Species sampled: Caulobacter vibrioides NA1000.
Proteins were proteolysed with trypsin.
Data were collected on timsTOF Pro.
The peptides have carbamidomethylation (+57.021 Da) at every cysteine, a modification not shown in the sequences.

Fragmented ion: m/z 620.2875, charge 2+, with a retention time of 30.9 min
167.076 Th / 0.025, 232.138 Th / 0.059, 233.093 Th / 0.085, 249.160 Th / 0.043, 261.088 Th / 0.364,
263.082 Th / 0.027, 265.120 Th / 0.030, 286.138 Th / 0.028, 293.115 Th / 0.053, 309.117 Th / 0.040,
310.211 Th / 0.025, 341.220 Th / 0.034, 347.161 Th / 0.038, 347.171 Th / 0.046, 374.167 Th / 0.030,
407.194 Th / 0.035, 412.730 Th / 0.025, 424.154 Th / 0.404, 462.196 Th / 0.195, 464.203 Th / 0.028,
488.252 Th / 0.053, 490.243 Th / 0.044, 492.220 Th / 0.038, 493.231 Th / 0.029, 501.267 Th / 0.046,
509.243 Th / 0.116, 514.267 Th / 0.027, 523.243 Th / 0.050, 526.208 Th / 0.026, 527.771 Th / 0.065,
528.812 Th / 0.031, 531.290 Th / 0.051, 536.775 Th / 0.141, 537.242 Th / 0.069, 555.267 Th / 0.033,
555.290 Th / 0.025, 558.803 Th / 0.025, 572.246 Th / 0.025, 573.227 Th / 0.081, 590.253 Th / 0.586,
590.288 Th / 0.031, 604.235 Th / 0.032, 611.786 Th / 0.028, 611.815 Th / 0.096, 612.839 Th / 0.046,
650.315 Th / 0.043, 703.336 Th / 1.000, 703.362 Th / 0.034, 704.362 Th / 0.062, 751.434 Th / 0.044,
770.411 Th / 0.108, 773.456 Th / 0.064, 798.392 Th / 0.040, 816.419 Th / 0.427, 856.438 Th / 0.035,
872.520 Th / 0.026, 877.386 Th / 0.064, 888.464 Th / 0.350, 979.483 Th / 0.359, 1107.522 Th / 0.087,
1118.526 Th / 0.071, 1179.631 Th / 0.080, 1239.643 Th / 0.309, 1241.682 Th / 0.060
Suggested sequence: MEYILQDDGR (near certain, 99%)
Chemical formula: C52H82N14O19S
Calculated mass: 1238.5601 Da
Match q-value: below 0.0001
Protein: Beta-xylanase (CCNA_03137, A0A0H3CBI1)
Organism: Caulobacter vibrioides
Precursor neutral mass: 1238.560 Da
Residues whose order the peaks leave open: M1-E2, G9-R10
Fragment matches:
232.138 → y2
233.093 → a2
261.088 → b2
265.120 → EY-CO internal
293.115 → EY internal
347.171 → y3
424.154 → b3
462.196 → y4
490.243 → y8++
509.243 → a4
537.242 → b4
572.246 → y5-H2O
573.227 → y5-NH3
590.253 → y5
611.786 → p-NH3++
650.315 → b5
703.336 → y6
816.419 → y7
979.483 → y8